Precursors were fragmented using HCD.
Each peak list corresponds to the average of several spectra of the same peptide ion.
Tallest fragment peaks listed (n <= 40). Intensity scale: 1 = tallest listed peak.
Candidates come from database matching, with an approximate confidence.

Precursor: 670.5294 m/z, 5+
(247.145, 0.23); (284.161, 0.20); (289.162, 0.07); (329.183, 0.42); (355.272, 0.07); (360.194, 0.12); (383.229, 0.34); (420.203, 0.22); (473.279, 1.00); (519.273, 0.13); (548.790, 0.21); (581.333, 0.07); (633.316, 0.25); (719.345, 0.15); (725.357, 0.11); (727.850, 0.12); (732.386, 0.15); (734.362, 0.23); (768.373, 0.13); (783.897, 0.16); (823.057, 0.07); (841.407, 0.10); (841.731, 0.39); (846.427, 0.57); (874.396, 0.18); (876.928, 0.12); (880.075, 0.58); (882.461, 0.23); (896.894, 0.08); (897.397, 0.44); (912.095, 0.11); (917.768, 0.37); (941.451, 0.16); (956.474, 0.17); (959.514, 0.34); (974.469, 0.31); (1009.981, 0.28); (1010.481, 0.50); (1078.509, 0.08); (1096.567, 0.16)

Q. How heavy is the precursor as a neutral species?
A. Mass (neutral) 3347.611 Da, computed as (m/z − 1.00728) × 5.

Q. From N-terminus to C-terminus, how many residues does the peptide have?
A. Its length is 30 residues.

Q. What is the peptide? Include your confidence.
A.
1. TNLVGLLDGYFHHEADVEGGQHLNVNVMNR, near certain

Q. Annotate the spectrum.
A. 289.16 y2 | 420.20 y3 | 519.27 y4 | 633.32 y5 | 732.39 y6 | 846.43 y7 | 959.51 y8 | 1096.57 y9 | 548.79 y9^2+ | 783.90 y14^2+ | 841.41 y15^2+ | 876.93 y16^2+ | 1009.98 y18^2+ | 1078.51 y19^2+ | 719.35 y19^3+ | 768.37 y20^3+ | 841.73 y22^3+ | 880.08 y23^3+ | 917.77 y24^3+ | 974.47 y26^3+ | 329.18 b3 | 581.33 b6-NH3 | 1010.48 y18^2+ iso1

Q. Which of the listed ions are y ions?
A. y2, y3, y4, y5, y6, y7, y8, y9, y14, y15, y16, y18, y19, y20, y22, y23, y24 and y26.

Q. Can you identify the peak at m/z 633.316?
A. The ion at m/z 633.316 is y5, corresponding to the last 5 residues (NVMNR), charge 1+.